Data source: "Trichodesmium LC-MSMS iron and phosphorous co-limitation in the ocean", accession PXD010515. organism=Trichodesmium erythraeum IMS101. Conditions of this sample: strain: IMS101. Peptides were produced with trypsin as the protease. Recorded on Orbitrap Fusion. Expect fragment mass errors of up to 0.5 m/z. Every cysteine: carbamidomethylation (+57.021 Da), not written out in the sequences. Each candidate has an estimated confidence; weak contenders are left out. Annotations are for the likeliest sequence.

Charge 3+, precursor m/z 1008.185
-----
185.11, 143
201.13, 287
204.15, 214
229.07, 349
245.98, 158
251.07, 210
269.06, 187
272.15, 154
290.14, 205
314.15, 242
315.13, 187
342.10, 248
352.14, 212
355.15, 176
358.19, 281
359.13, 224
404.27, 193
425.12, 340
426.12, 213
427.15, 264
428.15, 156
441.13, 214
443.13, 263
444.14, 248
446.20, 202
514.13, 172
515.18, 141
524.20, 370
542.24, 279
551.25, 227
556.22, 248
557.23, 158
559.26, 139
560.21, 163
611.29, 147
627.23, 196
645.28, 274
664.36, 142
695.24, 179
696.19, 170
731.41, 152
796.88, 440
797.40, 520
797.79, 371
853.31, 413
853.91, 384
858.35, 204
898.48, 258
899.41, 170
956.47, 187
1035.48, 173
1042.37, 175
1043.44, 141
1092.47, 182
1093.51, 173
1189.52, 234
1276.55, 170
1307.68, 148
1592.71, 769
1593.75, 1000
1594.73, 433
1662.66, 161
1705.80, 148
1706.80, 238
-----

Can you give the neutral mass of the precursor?
3021.533 Da = 3 × (m/z − 1.00728).

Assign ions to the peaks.
y2 (204.15), y4 (404.27), y5 (551.25), y6 (664.36), y8 (898.48), y9 (1035.48), y10 (1092.47), y12 (1307.68), y15 (1592.71), y15^2 (797.40), y16 (1705.80), y16^2 (853.31), b2 (229.07), b3 (358.19), b5 (560.21), b17^2 (858.35), b4-H2O (441.13), b5-H2O (542.24), a2 (201.13), a6 (645.28), y8 M+1 (899.41)

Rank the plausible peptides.
VEETTIAQSSSAILPSTSQGHYALFSLGK 0.99

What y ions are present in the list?
y2, y4, y5, y6, y8, y9, y10, y12, y15 and y16.

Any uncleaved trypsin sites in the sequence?
No missed sites.

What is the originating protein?
Peptidase C14, caspase catalytic subunit p20 (Tery_2624, Q111K5), residues 505 to 533.

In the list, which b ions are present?
b2, b3, b5 and b17.